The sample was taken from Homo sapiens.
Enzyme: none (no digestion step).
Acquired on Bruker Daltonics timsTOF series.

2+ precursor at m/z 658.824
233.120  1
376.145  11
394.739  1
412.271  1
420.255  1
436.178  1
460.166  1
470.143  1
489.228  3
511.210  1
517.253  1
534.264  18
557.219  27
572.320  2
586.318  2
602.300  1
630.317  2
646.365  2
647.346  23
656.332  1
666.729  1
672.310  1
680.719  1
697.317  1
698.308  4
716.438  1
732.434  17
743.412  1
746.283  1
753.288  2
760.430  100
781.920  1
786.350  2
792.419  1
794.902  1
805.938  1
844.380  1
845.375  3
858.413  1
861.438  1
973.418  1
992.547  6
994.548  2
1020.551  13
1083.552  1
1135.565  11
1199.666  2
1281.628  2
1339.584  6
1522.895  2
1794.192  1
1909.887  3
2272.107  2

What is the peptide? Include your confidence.
RYVDILPYDY
Confidence: 99%

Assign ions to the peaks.
460.17 = y3 | 557.22 = y4 | 534.26 = b4 | 647.35 = b5 | 760.43 = b6 | 1020.55 = b8 | 1135.57 = b9 | 630.32 = b5-NH3 | 743.41 = b6-NH3 | 732.43 = a6 | 992.55 = a8 | 376.15 = internal PYD | 489.23 = internal LPYD

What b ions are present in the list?
b4, b5, b6, b8 and b9.

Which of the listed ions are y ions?
y3 and y4.

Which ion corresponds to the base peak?
The ion at m/z 760.430 is b6, corresponding to the first 6 residues (RYVDIL), charge 1+.